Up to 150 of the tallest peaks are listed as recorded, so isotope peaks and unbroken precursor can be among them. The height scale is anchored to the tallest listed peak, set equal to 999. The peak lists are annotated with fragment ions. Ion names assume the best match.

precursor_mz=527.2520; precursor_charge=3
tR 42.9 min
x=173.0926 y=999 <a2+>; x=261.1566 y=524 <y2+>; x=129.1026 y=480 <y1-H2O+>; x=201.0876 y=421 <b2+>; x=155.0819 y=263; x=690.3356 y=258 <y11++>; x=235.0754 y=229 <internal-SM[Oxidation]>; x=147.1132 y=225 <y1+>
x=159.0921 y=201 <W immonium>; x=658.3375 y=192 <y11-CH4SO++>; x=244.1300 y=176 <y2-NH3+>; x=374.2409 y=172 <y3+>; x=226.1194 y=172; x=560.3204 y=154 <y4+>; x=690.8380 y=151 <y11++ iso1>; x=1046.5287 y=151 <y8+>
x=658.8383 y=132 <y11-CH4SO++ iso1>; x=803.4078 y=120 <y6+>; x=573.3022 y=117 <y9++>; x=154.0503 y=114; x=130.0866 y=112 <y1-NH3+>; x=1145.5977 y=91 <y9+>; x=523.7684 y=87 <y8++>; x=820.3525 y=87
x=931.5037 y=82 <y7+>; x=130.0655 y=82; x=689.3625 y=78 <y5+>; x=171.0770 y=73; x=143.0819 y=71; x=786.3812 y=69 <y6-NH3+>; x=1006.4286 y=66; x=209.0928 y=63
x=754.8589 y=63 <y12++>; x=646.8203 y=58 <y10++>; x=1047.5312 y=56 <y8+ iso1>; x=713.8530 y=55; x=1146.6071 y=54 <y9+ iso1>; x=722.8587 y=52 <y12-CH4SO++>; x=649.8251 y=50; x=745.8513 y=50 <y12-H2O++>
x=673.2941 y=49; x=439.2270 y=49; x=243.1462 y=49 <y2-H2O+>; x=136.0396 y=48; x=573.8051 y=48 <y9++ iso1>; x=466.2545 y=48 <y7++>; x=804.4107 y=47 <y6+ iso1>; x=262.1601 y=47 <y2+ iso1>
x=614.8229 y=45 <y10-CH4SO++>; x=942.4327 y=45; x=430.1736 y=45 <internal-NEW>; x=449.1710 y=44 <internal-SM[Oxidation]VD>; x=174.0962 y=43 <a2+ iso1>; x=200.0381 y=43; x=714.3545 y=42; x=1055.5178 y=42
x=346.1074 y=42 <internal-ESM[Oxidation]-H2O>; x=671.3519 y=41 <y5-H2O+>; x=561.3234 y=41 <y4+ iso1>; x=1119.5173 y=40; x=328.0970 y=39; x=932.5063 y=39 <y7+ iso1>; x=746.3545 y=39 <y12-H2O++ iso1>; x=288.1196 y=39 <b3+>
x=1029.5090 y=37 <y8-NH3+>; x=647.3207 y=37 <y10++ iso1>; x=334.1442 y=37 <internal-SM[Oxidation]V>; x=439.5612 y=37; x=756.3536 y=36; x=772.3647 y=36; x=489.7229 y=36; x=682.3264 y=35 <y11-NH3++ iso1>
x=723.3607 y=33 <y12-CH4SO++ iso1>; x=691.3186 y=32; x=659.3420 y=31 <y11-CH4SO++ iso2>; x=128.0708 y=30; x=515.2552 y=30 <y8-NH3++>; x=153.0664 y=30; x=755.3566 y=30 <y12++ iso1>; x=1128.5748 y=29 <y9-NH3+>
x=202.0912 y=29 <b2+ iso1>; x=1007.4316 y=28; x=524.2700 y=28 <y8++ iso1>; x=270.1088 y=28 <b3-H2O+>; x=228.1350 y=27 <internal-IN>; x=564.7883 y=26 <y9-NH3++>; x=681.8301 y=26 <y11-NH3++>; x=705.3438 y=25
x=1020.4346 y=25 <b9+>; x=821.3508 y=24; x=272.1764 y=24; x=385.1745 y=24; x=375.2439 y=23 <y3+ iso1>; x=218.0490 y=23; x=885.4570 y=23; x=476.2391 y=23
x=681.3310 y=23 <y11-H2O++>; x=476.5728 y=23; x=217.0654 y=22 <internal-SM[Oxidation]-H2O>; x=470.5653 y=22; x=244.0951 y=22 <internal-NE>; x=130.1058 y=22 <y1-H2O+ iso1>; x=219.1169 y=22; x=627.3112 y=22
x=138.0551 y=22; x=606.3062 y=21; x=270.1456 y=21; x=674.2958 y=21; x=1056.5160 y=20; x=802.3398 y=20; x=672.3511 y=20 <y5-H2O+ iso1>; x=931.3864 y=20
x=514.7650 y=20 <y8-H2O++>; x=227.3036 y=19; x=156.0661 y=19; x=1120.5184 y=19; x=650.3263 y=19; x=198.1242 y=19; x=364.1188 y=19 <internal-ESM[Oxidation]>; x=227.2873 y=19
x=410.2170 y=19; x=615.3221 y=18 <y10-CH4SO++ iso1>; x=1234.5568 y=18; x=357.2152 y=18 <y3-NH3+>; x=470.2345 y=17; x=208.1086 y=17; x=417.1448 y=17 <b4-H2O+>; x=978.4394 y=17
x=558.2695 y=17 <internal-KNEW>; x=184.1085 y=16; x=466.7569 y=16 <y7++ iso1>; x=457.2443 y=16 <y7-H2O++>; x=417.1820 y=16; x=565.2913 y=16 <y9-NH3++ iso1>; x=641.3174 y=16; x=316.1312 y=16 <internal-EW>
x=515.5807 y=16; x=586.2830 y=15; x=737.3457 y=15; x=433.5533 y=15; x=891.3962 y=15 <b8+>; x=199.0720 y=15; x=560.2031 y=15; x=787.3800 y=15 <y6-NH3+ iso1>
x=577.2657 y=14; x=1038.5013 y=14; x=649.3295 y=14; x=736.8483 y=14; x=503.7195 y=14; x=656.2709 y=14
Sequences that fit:
#1 AESM[Oxidation]VDKNEWINK (99%)
Chemical formula: C67H106N18O24S | Theoretical neutral mass: 1578.7348 Da | Error: -0.4 ppm | Share of listed intensity explained: 73% | Bonds covered: 12 of 12 | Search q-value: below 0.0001 | Precursor neutral mass: 1578.734 Da

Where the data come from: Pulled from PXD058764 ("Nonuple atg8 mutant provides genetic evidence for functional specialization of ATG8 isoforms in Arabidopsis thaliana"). Sample origin: Arabidopsis thaliana. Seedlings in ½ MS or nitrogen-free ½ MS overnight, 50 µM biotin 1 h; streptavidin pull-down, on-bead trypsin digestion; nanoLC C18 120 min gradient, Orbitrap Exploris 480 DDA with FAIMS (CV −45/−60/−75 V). Recorded for this sample: strain: Col-0; material: seedlings, 7-day-old; extract: streptavidin pull-down of biotinylated proteins, on-bead trypsin digest. Enzyme: trypsin. How were the spectra acquired? On Orbitrap Exploris 480, using HCD.